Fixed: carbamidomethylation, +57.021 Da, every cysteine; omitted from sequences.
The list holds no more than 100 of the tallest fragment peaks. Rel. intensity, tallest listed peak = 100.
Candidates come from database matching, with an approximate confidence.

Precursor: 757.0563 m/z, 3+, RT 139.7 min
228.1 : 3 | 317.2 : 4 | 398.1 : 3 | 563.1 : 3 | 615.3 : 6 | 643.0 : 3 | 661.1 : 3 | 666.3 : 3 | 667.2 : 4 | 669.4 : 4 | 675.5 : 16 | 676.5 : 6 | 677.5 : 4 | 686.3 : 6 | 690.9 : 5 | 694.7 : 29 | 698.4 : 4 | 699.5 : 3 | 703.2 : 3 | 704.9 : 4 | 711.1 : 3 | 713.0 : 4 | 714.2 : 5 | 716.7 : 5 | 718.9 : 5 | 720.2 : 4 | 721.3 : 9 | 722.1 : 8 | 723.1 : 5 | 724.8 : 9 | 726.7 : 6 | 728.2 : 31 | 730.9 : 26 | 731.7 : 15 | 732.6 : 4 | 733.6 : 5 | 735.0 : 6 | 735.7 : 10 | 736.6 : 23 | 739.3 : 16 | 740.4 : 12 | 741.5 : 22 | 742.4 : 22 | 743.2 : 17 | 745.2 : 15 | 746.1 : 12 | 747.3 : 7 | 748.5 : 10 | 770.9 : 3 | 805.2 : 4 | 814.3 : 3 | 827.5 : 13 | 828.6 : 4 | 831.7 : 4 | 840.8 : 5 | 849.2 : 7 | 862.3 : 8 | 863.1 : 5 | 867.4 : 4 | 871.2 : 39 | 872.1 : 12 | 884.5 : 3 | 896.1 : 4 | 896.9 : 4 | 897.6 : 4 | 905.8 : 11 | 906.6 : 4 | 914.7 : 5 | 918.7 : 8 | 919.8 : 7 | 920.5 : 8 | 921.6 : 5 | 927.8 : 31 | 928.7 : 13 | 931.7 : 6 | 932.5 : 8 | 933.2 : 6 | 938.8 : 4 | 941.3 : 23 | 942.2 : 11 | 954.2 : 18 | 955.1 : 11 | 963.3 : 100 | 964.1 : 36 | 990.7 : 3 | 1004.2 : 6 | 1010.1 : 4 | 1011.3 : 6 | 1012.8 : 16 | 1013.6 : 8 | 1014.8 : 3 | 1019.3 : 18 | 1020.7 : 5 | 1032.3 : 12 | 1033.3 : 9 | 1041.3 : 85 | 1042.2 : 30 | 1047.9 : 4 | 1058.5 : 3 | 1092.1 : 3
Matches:
1) STGVALSIAVGLLEGTFPNTGAR, carrying a potassium ion in place of a proton (+37.956 Da) at an undetermined site 90%
Neutral mass: 2268.147 Da
Fragment annotation: 963.3: y19++, 1041.3: y21++, 871.2: y17++, 927.8: y18++, 954.2: y19-H2O++, 675.5: b14++, 1012.8: y20++ or b21++, 827.5: y16++, 735.7: y14++, 920.5: y9, 615.3: y6, 921.6: y9 13C

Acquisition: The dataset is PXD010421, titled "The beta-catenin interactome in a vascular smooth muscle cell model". Sample: Rattus norvegicus. Digestion protease: trypsin. Mass spectrometer: LTQ Orbitrap Elite. Fragmentation method: CID. Expect fragment mass errors of up to 0.5 m/z.